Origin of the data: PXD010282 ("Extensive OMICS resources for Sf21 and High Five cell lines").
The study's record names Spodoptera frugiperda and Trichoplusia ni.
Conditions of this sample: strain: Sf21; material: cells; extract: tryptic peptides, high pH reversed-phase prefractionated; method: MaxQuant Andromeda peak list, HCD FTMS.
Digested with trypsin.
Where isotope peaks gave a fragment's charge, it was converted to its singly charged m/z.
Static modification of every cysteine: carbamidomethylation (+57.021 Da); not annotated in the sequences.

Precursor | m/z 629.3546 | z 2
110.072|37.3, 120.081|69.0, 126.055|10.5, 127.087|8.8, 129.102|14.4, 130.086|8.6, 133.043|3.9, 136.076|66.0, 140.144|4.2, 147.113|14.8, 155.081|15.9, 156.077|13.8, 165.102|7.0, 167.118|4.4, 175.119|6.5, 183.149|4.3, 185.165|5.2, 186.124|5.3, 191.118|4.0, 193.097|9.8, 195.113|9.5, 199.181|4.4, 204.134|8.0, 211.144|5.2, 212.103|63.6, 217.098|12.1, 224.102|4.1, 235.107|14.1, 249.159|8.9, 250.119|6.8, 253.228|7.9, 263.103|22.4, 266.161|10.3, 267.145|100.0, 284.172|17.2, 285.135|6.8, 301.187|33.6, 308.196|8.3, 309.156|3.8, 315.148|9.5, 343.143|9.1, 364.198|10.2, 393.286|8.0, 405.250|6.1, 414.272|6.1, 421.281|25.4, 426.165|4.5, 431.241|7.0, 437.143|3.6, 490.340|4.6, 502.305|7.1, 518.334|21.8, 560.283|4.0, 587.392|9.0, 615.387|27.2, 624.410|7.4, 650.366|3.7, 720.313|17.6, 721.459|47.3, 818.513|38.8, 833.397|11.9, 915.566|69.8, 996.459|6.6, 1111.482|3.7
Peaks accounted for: {"127.087": "a2", "129.102": "y1-H2O", "130.086": "y1-NH3", "147.113": "y1", "155.081": "b2", "186.124": "y2-H2O", "204.134": "y2", "212.103": "b3", "301.187": "y3", "308.196": "internal PPI", "315.148": "a4", "343.143": "b4", "405.250": "internal PPPI", "414.272": "y4", "421.281": "internal PPII", "502.305": "internal PPPPI", "518.334": "internal PPPII", "615.387": "internal PPPPII", "624.410": "y6", "721.459": "y7", "818.513": "y8", "915.566": "y9"}
Suggested sequence: GPGMPPPPIIPGK
Posterior probability: 0.99
Calculated mass: 1256.6951 Da; Precursor error: -0.4 ppm; Backbone bonds with an ion: 10 of 12; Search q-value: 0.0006; Neutral mass: 1256.695 Da; Order not shown by the fragments: G1-P2, P8-I9